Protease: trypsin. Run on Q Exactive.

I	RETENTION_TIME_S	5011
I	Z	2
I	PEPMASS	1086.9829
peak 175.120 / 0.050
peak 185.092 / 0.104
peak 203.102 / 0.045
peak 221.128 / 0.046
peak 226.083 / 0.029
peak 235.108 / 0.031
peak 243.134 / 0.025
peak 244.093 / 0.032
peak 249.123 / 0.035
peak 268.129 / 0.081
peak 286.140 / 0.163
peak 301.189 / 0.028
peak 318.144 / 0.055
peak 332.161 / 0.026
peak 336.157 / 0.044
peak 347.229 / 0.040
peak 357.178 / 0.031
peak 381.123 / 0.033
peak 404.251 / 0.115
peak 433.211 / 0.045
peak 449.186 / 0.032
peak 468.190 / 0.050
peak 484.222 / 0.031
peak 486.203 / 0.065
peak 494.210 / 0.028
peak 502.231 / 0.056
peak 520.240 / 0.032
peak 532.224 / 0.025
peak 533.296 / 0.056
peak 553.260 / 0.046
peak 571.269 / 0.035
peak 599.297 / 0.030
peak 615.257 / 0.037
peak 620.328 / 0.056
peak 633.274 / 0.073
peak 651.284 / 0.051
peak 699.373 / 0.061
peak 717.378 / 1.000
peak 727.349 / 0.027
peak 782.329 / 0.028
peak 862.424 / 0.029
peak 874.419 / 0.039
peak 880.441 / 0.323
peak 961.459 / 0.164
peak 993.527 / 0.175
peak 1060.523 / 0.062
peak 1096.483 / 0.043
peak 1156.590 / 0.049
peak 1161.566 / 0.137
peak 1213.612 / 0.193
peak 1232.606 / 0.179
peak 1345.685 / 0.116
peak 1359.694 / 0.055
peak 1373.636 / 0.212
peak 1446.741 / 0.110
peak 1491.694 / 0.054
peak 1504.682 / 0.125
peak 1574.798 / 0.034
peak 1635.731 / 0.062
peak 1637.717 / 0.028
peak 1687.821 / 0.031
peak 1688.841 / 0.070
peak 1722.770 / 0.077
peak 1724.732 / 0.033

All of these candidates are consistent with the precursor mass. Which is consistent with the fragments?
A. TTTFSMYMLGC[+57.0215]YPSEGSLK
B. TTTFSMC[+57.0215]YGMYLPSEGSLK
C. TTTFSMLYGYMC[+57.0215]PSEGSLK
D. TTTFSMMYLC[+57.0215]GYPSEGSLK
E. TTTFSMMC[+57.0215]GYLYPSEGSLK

Select E (TTTFSMMC[+57.0215]GYLYPSEGSLK).

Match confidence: 99%
Ions assigned:
- 185.092: b2-H2O
- 203.102: b2
- 221.128: TF-CO internal
- 235.108: FS internal
- 249.123: TF internal
- 286.140: b3-H2O
- 318.144: TFS-H2O internal
- 336.157: TFS internal
- 347.229: y3
- 381.123: C[+57.0215]GY internal
- 404.251: y4
- 433.211: b4-H2O
- 494.210: C[+57.0215]GYL internal
- 520.240: b5-H2O
- 533.296: y5
- 571.269: PSEGSL internal
- 620.328: y6
- 651.284: b6-H2O
- 699.373: y7-H2O
- 717.378: y7
- 782.329: b7-H2O
- 862.424: y8-H2O
- 880.441: y8
- 993.527: y9
- 1156.590: y10
- 1213.612: y11
- 1373.636: y12
- 1504.682: y13
- 1635.731: y14
- 1722.770: y15
Looks chimeric with: IENENQTLATVSFQNYFR (2+), giving y1 175.120, b2 243.134, b3 357.178, y4 599.297, y5 727.349, y6 874.419, y7 961.459, y8 1060.523, y9 1161.566, y10 1232.606, y11 1345.685, y12 1446.741, y13 1574.798, y14 1688.841